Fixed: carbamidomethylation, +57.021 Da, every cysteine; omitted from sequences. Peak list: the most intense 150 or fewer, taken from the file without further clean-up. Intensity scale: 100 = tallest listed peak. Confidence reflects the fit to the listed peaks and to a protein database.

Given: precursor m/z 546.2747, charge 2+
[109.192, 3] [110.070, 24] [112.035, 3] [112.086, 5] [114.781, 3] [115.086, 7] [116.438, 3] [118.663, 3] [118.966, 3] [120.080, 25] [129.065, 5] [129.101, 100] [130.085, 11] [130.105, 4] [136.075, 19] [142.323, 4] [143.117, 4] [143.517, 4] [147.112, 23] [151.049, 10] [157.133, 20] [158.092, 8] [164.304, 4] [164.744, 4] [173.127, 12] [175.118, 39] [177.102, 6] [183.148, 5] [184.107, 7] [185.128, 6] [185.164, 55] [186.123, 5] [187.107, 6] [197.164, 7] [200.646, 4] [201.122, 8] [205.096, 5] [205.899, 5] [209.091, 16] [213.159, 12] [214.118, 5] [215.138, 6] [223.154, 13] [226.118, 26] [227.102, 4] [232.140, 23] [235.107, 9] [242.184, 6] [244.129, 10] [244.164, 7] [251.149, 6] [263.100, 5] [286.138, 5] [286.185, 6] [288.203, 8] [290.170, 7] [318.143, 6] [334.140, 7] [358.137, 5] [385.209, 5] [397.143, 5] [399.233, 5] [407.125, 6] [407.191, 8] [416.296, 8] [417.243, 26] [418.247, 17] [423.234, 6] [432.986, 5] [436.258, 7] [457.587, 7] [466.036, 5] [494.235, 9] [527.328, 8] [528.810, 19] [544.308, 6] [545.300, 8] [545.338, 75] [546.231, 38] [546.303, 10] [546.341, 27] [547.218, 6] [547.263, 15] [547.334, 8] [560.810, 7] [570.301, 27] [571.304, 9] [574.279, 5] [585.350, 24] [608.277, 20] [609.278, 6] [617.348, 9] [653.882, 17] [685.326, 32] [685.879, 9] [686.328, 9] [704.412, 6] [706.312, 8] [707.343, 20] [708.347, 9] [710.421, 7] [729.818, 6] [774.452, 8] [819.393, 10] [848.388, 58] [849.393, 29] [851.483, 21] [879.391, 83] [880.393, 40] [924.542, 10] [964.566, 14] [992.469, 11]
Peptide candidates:
1. VLGDVNFDGR (confidence 99%)
Precursor mass error: -5.4 ppm; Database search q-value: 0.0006; Protein: VCBS repeat-containing protein (Fjoh_0901, A5FLJ3); Residues: 93-102; Protein's organism: Flavobacterium johnsoniae
Fragment annotation: y1 at 175.118; y2 at 232.140; y4 at 494.235; y5 at 608.277; y6 at 707.343; y8 at 879.391; y9 at 992.469; b2 at 213.159; b4 at 385.209; y1-NH3 at 158.092; a2 at 185.164; a3 at 242.184; int. LGD at 286.138; imm. R-NH3 at 112.086; imm. F at 120.080; y5 isotope at 609.278; y6 isotope at 708.347; y8 isotope at 880.393

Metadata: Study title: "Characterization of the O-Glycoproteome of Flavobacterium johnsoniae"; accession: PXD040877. Species sampled: Flavobacterium johnsoniae UW101. Sample conditions: strain: UW101; material: soluble fraction; extract: SDS-PAGE gel bands, trypsin digest. Proteins were digested with trypsin. Measured on Orbitrap Fusion Lumos.